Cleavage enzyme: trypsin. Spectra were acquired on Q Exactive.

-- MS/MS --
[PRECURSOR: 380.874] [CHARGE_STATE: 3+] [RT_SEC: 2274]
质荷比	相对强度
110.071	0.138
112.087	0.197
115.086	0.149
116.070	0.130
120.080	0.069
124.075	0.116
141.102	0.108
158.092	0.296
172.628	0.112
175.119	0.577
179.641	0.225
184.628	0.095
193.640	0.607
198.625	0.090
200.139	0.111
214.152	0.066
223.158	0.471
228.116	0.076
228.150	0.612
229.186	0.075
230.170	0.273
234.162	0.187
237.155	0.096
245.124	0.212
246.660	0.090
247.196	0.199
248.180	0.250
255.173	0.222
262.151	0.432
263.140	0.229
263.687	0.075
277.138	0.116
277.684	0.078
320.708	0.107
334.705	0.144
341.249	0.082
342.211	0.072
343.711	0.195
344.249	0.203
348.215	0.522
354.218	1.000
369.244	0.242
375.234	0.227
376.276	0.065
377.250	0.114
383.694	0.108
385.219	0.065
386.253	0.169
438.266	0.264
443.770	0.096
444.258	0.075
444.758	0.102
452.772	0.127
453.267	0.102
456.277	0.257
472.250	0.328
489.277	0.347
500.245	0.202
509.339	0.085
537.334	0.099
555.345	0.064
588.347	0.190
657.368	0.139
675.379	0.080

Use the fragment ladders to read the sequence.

From precursor m/z 380.874 and charge 3+, the neutral mass comes to 1139.600 Da.

y ladder as read from the C-terminus, with water plus a proton (19.018) as the base:
y1 175.119: +156.101 = R
y2 262.151: +87.032 = S
y3 375.234: +113.083 = L/I
y4 489.277: +114.043 = N
y5 588.347: +99.070 = V
MH+ minus the last y ion: 552.26 = a gap, perhaps C(+57.02) + Y, after taking off the terminal +229.16

That gives <552.26>VNLSR; these steps do not settle the rest. I and L are not distinguished.

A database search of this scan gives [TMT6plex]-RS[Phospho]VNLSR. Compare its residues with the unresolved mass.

552.26 Da is [TMT6plex]-RS[Phospho], whose residues add up to 552.262.
The peptide's calculated mass is 1139.602 Da.

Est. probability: 0.99
Identified fragments: 112.087 Imm-R-NH3, 158.092 y1-NH3+, 175.119 y1+, 193.640 b1++, 228.150 b2-H3PO4++, 230.170 whole tag, 245.124 y2-NH3+, 262.151 y2+, 277.138 b2++, 277.684 b3-H3PO4++, 334.705 b4-H3PO4++, 348.215 parent-H3PO4+++, 375.234 y3+, 383.694 b4++, 472.250 y4-NH3+, 489.277 y4+, 588.347 y5+, 657.368 y6-H3PO4+